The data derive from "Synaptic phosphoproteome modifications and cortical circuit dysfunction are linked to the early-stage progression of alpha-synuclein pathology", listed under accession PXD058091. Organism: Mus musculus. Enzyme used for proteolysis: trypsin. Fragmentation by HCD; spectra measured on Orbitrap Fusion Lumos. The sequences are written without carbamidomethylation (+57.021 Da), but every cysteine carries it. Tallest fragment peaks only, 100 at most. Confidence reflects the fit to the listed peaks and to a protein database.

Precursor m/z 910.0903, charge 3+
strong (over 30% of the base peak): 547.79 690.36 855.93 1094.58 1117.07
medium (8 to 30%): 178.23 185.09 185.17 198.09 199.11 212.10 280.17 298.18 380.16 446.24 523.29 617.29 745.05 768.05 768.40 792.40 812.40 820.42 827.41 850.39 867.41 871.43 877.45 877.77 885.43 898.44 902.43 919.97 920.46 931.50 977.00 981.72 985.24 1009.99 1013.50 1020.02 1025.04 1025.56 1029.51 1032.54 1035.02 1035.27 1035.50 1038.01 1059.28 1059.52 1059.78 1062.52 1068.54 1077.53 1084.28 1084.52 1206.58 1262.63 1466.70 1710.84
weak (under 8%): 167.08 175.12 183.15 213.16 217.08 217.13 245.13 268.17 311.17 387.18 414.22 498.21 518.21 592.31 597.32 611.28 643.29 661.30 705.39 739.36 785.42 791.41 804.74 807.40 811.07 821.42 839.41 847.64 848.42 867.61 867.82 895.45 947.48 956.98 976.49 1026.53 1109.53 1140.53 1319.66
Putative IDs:
  EAQS[Phospho]PPSLQPSMAMVPGLHPFPSSR, highly likely, 90%
Mods: phosphorylation on S4
Precursor error: -2.2 ppm
Intensity explained: 42%
Organism: Mus musculus
Neutral mass: 2727.249 Da
Peak assignments:
175.12	y1
268.17	internal-PGL
280.17	internal-PSL-18
298.18	internal-PSL
414.22	y7^2+
446.24	y4
518.21	internal-PSMAM
523.29	internal-PPSLQ
547.79	y10^2+
597.32	y11^2+
690.36	y6
792.40	b8-98
807.40	y15^2+
827.41	y7
855.93	y16^2+
919.97	y17^2+
920.46	b9-98
976.49	y18^2+
977.00	y18^2+ iso1
1020.02	y19^2+
1059.52	y20-18^2+
1068.54	y20^2+
1094.58	y10
1117.07	y21^2+
1710.84	y16